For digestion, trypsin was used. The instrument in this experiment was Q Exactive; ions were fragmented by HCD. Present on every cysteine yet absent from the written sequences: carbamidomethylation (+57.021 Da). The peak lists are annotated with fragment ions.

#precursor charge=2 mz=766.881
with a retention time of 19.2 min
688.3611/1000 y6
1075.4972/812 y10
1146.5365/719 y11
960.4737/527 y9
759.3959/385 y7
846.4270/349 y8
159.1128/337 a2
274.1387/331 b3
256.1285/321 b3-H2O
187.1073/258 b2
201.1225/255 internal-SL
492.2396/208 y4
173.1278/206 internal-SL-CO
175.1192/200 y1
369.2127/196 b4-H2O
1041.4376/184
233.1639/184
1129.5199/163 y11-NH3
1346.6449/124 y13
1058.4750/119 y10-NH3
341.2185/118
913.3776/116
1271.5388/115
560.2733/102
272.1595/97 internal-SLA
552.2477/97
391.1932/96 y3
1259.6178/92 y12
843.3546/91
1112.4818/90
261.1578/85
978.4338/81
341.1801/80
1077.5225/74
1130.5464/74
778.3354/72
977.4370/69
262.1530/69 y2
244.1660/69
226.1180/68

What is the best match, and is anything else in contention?
SVSLADNSAPVTESR
Conf.: 0.99

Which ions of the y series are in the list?
y1, y2, y3, y4, y6, y7, y8, y9, y10, y11, y12 and y13.

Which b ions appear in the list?
b2 and b3.

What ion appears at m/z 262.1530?
Peak at m/z 262.1530, assigned y2: the last 2 residues (SR), charge 1+.